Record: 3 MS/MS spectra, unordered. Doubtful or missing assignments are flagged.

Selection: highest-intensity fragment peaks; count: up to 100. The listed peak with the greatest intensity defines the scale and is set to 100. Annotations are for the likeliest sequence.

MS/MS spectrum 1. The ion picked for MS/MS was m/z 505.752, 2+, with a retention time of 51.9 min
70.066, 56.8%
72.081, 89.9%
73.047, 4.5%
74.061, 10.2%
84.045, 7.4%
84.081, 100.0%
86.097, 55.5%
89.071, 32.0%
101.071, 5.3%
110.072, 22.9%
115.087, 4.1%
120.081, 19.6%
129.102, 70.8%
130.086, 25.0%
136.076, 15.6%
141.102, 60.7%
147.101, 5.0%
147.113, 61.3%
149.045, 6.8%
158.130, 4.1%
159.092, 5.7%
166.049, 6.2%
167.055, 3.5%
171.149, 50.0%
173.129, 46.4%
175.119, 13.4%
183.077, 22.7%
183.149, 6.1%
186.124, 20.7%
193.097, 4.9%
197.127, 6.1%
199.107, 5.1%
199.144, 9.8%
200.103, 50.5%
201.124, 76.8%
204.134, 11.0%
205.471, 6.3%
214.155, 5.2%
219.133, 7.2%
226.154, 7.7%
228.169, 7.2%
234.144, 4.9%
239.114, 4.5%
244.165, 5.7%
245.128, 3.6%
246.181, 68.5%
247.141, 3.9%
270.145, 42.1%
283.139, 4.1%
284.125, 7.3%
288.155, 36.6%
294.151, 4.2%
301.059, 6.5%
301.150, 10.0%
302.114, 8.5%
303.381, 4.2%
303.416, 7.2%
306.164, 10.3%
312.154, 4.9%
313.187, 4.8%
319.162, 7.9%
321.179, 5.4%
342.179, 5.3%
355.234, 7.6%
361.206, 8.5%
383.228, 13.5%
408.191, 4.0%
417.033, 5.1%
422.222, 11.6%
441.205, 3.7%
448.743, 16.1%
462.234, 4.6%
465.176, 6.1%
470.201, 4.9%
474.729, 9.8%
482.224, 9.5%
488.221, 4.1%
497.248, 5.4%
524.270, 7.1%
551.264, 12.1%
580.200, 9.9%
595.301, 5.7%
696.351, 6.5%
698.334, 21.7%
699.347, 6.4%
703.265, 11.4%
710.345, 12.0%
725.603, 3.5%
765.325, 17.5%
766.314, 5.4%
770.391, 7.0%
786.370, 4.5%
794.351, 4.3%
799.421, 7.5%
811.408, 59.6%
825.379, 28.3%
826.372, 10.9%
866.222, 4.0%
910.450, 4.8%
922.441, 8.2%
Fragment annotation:
147.113 y1
246.181 y2
361.206 y3
524.270 y4
710.345 y5
825.379 y6
186.124 b1
301.150 b2
765.325 b5
129.102 y1-H2O
130.086 y1-NH3
228.169 y2-H2O
283.139 b2-H2O
284.125 b2-NH3
470.201 b3-NH3
158.130 a1
465.176 DWY internal
72.081 imm V
84.081 imm K-NH3
136.076 imm Y
159.092 imm W
ID: [Carbamidomethyl]-KDWYDVK (0.65) / K[Carbamidomethyl]DWYDVK (0.20)
Too few site-determining ions to place the modification firmly.
Taxon: Homo sapiens
Measured neutral mass: 1009.489 Da

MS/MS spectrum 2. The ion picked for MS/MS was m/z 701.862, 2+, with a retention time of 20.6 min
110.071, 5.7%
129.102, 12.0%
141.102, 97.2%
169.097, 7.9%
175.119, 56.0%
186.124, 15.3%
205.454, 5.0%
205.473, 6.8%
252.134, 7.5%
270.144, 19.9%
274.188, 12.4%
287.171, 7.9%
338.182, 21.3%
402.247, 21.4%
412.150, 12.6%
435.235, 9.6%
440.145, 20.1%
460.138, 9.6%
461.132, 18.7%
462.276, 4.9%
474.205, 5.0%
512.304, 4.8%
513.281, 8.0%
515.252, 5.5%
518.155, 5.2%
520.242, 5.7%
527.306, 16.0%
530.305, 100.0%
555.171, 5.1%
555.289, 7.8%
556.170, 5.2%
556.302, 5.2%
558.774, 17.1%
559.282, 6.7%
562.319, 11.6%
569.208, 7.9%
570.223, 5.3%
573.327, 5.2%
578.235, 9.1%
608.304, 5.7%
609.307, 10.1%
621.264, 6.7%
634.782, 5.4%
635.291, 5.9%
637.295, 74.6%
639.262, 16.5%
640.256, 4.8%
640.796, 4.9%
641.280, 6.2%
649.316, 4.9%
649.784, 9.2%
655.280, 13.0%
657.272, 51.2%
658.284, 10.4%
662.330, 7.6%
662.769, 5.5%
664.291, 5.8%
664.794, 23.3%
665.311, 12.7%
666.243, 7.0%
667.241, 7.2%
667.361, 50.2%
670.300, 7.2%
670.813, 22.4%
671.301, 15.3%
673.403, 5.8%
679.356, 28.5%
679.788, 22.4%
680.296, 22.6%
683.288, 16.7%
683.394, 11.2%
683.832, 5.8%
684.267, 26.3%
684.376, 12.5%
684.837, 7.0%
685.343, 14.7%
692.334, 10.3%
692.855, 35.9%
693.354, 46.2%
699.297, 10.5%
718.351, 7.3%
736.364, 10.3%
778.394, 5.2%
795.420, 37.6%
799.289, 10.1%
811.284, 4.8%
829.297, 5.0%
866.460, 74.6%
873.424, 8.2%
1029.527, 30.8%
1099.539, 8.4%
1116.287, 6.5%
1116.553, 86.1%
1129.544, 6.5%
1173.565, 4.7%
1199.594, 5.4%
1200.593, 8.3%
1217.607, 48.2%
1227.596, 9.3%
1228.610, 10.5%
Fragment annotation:
175.119 y1
274.188 y2
402.247 y3
530.305 y4
667.361 y5
795.420 y6
866.460 y7
1029.527 y8
1116.553 y9
558.774 y9^2
1217.607 y10
609.307 y10^2
186.124 b1
287.171 b2
608.304 b5
736.364 b6
873.424 b7
1129.544 b9
1228.610 b10
513.281 y4-NH3
778.394 y6-NH3
1099.539 y9-NH3
1199.594 y10-H2O
270.144 b2-NH3
520.242 b4-NH3
718.351 b6-H2O
692.855 precursor-H2O^2
693.354 precursor-NH3^2
110.071 imm H
ID: [Carbamidomethyl]-KTSYAQHQQVR (0.80) / K[Carbamidomethyl]TSYAQHQQVR (0.10)
Too few site-determining ions to place the modification firmly.
Taxon: Homo sapiens
Measured neutral mass: 1401.709 Da

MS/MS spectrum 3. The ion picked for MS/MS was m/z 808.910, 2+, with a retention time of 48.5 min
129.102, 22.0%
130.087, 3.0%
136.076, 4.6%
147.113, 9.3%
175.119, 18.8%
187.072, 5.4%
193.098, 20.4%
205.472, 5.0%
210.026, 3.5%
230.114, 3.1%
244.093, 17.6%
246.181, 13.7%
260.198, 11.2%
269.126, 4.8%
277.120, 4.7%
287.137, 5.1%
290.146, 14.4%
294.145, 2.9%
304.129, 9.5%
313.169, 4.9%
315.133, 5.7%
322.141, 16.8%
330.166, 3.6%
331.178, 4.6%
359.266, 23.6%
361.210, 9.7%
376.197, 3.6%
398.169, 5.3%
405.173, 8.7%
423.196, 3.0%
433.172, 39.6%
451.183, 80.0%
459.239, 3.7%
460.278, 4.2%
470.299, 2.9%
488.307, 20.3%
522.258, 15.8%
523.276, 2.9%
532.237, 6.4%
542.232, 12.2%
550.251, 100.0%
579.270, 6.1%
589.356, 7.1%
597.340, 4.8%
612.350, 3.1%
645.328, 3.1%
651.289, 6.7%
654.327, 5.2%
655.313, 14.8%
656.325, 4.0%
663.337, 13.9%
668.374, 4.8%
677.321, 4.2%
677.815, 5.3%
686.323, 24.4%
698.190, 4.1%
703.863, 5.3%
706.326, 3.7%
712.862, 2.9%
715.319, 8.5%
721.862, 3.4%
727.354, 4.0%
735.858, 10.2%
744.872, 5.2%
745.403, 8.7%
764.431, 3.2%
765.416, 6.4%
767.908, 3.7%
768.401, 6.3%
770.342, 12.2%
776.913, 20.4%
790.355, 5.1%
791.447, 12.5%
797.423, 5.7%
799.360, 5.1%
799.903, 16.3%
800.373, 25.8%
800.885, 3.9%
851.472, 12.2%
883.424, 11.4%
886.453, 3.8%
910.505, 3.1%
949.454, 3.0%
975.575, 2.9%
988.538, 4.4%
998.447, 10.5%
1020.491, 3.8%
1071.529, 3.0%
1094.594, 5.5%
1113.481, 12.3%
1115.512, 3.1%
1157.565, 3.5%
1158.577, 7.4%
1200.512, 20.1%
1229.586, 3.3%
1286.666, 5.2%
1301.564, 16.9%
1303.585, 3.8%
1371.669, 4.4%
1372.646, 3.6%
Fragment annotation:
147.113 y1
246.181 y2
361.210 y3
460.278 y4
597.340 y5
668.374 y6
797.423 y7
910.505 y8
1158.577 y10
1286.666 y11
744.872 y12^2
331.178 b2
459.239 b3
949.454 b7
1020.491 b8
1157.565 b9
579.270 b9^2
1371.669 b11
686.323 b11^2
735.858 b12^2
129.102 y1-H2O
130.087 y1-NH3
1094.594 y10-CH4SO
712.862 y12-CH4SO^2
313.169 b2-H2O
677.321 b11-H2O^2
677.815 b11-NH3^2
727.354 b12-NH3^2
776.913 precursor-CH4SO^2
799.903 precursor-H2O^2
ID: KW[Oxidation]QTM[Oxidation]IEAHVDVK (0.90)
Backbone bonds with an ion: 11 of 12
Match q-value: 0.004
Taxon: Homo sapiens
Measured neutral mass: 1615.805 Da

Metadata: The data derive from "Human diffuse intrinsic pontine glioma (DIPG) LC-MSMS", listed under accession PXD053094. The sample derives from Homo sapiens. Sample conditions: material: anti-Flag immunoprecipitate from whole-cell lysate; extract: Flag affinity pull-down, SDS-PAGE gel bands. Proteins were subjected to digestion with trypsin. These are HCD spectra acquired on Q Exactive HF.